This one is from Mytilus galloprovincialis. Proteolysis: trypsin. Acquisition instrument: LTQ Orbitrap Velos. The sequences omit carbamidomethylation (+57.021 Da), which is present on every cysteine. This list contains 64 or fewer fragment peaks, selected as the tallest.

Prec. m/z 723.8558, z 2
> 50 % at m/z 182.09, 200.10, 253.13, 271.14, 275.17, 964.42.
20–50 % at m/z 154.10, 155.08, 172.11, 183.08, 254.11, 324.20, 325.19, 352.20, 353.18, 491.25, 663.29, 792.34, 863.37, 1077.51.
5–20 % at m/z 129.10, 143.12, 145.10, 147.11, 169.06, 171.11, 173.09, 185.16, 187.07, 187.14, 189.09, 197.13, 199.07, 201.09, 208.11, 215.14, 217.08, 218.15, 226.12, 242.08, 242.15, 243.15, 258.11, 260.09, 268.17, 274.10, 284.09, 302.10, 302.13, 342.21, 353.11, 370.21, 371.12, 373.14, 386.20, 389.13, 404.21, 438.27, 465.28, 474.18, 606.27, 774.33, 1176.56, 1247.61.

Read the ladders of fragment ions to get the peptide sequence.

Precursor m/z 723.8558 at 2+ works out to 1445.697 Da neutral mass.

y ladder as read from the C-terminus, with water plus a proton (19.018) as the base:
y1 147.11: +128.09 = K
y2 218.15: +71.04 = A
y3 275.17: +57.02 = G
y4 404.21: +129.04 = E
y5 491.25: +87.04 = S
y6 606.27: +115.02 = D
y7 663.29: +57.02 = G
y8 792.34: +129.05 = E
y9 863.37: +71.03 = A
y10 964.42: +101.05 = T
y11 1077.51: +113.09 = L/I
y13 1247.61: +170.10 = a mass that would fit A + V, or G + L/I
Subtracting the last y ion from MH+: 199.09 = a mass that would fit A + Q

b ions: N-terminus first, starting mass one proton (1.007):
b2 200.10: +199.09 = a mass that would fit A + Q
b3 271.14: +71.04 = A
b4 370.21: +99.07 = V

That gives [gap 199.09]AVLTAEGDSEGAK; these steps do not settle the rest. I and L are not distinguished.

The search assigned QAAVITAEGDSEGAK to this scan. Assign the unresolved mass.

199.09 Da is QA, whose residues add up to 199.096.
Calculated mass 1445.700 Da; observed 1445.697 Da.

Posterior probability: 99%
Labelled peaks: y1-H2O (129.10); AV-CO internal (143.12); TA-CO internal (145.10); y1 (147.11); TA-H2O internal (155.08); EG-H2O internal (169.06); AV internal (171.11); a2 (172.11); TA internal (173.09); b2-H2O (182.09); b2-NH3 (183.08); EG internal (187.07); IT-CO internal (187.14); SE-CO internal (189.09); IT-H2O internal (197.13); SE-H2O internal (199.07); b2 (200.10); AE internal (201.09); IT internal (215.14); SE internal (217.08); y2 (218.15); GDS-H2O internal (242.08); AAV internal (242.15); a3 (243.15); b3-H2O (253.13); b3-NH3 (254.11); AEG internal (258.11); GDS internal (260.09); b3 (271.14); SEG internal (274.10); y3 (275.17); EGD-H2O internal (284.09); EGD internal (302.10); TAE internal (302.13); a4 (342.21); b4-H2O (352.20); b4-NH3 (353.18); b4 (370.21); AEGD internal (373.14); y4-H2O (386.20); EGDS internal (389.13); y4 (404.21); b5-H2O (465.28); y5 (491.25); y6 (606.27); y7 (663.29); y8-H2O (774.33); y8 (792.34); y9 (863.37); y10 (964.42); y11 (1077.51); y13 (1247.61)